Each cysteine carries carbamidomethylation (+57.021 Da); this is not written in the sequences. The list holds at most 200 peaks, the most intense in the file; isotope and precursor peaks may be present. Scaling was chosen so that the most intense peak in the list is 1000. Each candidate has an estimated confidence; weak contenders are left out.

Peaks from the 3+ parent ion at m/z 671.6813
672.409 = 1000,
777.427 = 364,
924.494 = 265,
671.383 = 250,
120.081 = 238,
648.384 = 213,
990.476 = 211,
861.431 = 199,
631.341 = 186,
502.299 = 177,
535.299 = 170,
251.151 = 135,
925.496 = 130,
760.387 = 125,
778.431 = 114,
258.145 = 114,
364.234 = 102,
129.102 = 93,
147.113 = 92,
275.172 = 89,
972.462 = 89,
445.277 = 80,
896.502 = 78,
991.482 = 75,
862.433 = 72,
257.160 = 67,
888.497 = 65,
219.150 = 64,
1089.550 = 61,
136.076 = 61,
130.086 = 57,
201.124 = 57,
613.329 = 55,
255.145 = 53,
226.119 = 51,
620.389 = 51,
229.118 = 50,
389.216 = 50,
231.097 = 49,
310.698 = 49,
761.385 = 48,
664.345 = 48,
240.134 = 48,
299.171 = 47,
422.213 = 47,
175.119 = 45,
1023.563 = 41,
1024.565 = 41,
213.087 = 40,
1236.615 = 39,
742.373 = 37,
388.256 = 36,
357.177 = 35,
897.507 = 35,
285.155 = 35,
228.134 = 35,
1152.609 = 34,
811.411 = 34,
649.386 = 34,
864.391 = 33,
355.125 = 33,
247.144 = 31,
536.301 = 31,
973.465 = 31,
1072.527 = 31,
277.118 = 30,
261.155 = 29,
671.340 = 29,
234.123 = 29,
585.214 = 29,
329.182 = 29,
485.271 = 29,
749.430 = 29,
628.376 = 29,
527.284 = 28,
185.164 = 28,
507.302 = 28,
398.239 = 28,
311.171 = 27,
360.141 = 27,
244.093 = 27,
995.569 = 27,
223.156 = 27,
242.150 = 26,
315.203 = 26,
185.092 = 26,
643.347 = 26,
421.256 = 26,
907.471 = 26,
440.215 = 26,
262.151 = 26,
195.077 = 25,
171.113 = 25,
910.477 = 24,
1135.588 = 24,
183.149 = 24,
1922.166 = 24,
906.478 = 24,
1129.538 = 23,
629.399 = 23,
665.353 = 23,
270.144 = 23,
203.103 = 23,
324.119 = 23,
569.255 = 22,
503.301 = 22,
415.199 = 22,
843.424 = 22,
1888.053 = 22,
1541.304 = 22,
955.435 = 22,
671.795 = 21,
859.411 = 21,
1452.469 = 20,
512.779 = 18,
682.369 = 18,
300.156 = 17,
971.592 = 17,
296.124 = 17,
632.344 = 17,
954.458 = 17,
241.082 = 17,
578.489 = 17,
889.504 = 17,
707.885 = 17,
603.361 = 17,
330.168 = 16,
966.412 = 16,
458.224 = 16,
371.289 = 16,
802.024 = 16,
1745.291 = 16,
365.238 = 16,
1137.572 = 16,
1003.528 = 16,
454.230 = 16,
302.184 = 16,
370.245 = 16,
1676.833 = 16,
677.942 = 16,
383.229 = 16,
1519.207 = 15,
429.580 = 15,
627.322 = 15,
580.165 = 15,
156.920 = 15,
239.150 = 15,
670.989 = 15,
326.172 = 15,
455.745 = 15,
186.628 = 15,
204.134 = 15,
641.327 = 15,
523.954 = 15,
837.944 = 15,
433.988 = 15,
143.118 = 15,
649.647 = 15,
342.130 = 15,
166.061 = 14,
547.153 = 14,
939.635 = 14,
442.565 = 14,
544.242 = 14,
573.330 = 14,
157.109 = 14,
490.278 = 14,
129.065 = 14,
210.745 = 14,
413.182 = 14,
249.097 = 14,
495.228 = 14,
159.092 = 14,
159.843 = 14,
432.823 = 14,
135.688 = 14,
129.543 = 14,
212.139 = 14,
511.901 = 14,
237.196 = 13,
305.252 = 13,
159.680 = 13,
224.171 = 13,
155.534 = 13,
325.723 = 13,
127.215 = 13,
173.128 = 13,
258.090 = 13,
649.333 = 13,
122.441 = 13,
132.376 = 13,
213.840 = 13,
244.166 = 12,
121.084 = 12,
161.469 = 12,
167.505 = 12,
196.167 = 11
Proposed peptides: {"LHLGNIEFVETEEGGLQK": 0.99}
Precursor mass error: +0.3 ppm; Explained intensity: 59%; Protein's organism: Homo sapiens; Stretches of unproven order: L1-H2
Interpreted peaks: F immonium (120.08), F immonium M+1 (121.08), y1-H2O (129.10), y1-NH3 (130.09), int LG-CO (143.12), y1 (147.11), int LG (171.11), int VE-CO (201.12), int ET-CO (203.10), int ET-H2O (213.09), int FV-CO (219.15), a2 (223.16), int NI (228.13), int VE (229.12), int ET (231.10), int LQ (242.15), int EGG (244.09), int FV (247.14), b2 (251.15), y2-H2O (257.16), y2-NH3 (258.15), y2 (275.17), int EF (277.12), int LGN (285.16), int GLQ (299.17), int VET (330.17), int ETE-H2O (342.13), int NIE (357.18), int ETE (360.14), b3 (364.23), b3 M+1 (365.24), y3-H2O (370.25), y3 (388.26), b7^2 (389.22), int LGNI (398.24), b4 (421.26), y8-H2O^2 (422.21), y4 (445.28), y5-NH3 (485.27), y5 (502.30), y5 M+1 (503.30), a5 (507.30), b5 (535.30), b5 M+1 (536.30), y6-H2O (613.33), a6 (620.39), y6 (631.34), y6 M+1 (632.34), b6 (648.38), b6 M+1 (649.39), y7-H2O (742.37), a7 (749.43), y7 (760.39), y7 M+1 (761.39), b7 (777.43), b7 M+1 (778.43), y8-H2O (843.42), y8 (861.43), y8 M+1 (862.43), a8 (896.50), a8 M+1 (897.51), b8-H2O (906.48), b8-NH3 (907.47), b8 (924.49), b8 M+1 (925.50), y9-H2O (972.46), y9-H2O M+1 (973.47), y9 (990.48), y9 M+1 (991.48), a9 (995.57), b9 (1023.56), b9 M+1 (1024.57), y10-NH3 (1072.53), y10 (1089.55), b10-NH3 (1135.59), b10 (1152.61), y11 (1236.62)

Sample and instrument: Sample organism: Homo sapiens. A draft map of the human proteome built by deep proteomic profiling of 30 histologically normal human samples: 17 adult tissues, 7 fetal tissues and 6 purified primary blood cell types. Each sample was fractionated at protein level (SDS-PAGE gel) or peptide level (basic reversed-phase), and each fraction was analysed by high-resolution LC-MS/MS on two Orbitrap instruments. The sample: clinical group: histologically normal; time: adult; material: CD4+ T cells; extract: basic reversed-phase peptide fractionation; method: basic reversed-phase fractionation, LTQ Orbitrap Elite; fraction: 09. Fragmentation method: HCD.